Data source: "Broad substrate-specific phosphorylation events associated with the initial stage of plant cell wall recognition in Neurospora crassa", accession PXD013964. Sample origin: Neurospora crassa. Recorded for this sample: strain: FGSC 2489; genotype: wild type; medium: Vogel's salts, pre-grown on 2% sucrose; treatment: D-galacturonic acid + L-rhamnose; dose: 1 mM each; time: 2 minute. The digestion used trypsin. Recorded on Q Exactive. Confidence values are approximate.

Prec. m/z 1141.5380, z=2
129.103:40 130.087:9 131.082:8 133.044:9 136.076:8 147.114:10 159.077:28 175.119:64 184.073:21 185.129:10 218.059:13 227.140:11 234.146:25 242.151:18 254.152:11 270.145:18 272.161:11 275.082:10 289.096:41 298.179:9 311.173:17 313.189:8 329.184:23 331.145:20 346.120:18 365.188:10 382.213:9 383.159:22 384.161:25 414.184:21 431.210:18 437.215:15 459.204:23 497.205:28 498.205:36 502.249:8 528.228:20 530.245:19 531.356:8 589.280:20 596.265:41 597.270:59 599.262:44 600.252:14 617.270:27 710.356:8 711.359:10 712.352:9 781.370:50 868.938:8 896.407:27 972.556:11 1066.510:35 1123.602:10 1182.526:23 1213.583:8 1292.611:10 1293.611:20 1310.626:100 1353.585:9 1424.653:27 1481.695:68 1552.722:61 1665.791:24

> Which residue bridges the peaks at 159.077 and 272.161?
Observed difference: 113.084. Matching residue: leucine or isoleucine (L/I). Residue mass: 113.084.

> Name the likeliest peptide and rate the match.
{"SALGC(+57.02)GALAGNPFGIDREMMSK": 0.99}

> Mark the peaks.
y1+ 147.114
y2+ 234.146
y3+ 365.188
y6+ 781.370
y7+ 896.407
y9+ 1066.510
y10+ 1213.583
y11+ 1310.626
y12+ 1424.653
y13+ 1481.695
y14+ 1552.722
y15+ 1665.791
y16++ 868.938
b2+ 159.077
b3+ 272.161
b4+ 329.184
b7+ 617.270
y1-H2O+ 129.103
y1-NH3+ 130.087
y11-H2O+ 1292.611
y11-NH3+ 1293.611
b3-H2O+ 254.152
b4-H2O+ 311.173
b6-H2O+ 528.228
b7-H2O+ 599.262
b8-H2O+ 712.352
a2+ 131.082
a7+ 589.280
AL internal 185.129
GC(+57.02) internal 218.059
ALG internal 242.151
GC(+57.02)G internal 275.082
C(+57.02)GA internal 289.096
GALA internal 313.189
LGC(+57.02) internal 331.145
GC(+57.02)GA internal 346.120
immonium C(cam) 133.044

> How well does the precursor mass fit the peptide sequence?
Error -1.7 ppm vs. calculated m/z 1141.5399.

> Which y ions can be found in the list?
y1, y2, y3, y6, y7, y9, y10, y11, y12, y13, y14, y15 and y16.

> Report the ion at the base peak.
For m/z 1310.626, the assignment is y11+: the last 11 residues (PFGIDREMMSK), charge 1+.